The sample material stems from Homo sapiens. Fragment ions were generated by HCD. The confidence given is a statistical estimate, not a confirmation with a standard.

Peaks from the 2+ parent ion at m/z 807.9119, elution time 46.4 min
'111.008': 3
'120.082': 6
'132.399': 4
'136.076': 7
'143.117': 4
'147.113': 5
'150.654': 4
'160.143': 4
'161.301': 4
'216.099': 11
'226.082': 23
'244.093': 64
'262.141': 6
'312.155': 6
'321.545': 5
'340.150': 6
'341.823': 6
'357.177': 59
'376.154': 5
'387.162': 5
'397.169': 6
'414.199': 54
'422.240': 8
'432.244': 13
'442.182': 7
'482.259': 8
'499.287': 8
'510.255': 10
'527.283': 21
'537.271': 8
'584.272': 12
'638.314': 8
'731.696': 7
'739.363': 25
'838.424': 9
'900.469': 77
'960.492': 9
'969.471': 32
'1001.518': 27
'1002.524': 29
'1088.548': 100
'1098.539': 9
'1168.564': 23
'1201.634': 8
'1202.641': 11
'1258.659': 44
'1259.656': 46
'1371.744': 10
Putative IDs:
1. NELGISTPEELGLDK - high
Calculated mass: 1613.8148 Da
Share of listed intensity explained: 74%
Bonds covered: 9 of 14
Protein: Cytochrome c oxidase subunit 5A, mitochondrial (COX5A, P20674)
Residues: 135-149
Neutral mass: 1613.809 Da
Marked peaks: 147.113: y1 +K, 262.141: y2 +D, 432.244: y4 +GL, 900.469: y8, 1001.518: y9 +T, 1088.548: y10 +S, 1201.634: y11 +I, 1258.659: y12 +G, 1371.744: y13 +L, 244.093: b2 +NE, 357.177: b3 +L, 414.199: b4 +G, 527.283: b5 +I, 226.082: b2-H2O, 340.150: b3-NH3, 397.169: b4-NH3, 510.255: b5-NH3, 216.099: a2, 499.287: a5, 1002.524: y9 M+1, 1202.641: y11 M+1, 1259.656: y12 M+1